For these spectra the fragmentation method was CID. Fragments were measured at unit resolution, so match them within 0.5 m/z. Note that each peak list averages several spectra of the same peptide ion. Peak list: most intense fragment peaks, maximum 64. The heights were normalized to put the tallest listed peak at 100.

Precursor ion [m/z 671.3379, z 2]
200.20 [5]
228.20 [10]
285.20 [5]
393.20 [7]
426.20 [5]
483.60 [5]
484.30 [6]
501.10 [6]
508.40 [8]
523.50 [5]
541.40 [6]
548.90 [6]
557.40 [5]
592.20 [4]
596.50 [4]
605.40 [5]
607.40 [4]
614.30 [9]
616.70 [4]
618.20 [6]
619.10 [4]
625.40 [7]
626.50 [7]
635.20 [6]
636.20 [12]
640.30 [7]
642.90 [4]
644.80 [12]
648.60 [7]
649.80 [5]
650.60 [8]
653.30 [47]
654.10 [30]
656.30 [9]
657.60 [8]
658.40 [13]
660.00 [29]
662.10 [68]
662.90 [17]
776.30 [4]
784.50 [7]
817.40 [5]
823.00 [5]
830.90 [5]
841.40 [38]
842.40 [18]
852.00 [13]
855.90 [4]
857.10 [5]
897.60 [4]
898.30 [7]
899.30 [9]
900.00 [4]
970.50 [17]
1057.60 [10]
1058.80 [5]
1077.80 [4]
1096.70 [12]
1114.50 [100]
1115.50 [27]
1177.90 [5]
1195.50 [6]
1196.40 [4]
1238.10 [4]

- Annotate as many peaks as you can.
  y3 at 393.20, y4 at 508.40, y6 at 784.50, y7 at 841.40, y8 at 970.50, y9 at 1057.60, y10 at 1114.50, y11++ at 614.30, b2 at 228.20, b3 at 285.20, b5 at 501.10, b10 at 1096.70, b11 at 1195.50, b5-NH3 at 484.30, b6-NH3 at 541.40, b8-NH3 at 817.40, a2 at 200.20, b7-H2O or y5-H2O at 653.30, p-H2O++ at 662.10, y7 isotope at 842.40, y10 isotope at 1115.50, b11 isotope at 1196.40

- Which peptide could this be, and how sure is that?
  NLGSEGIYDFVK (confidence 99%)

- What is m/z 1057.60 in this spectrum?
  m/z 1057.60 is y9: the last 9 residues (SEGIYDFVK), charge 1+.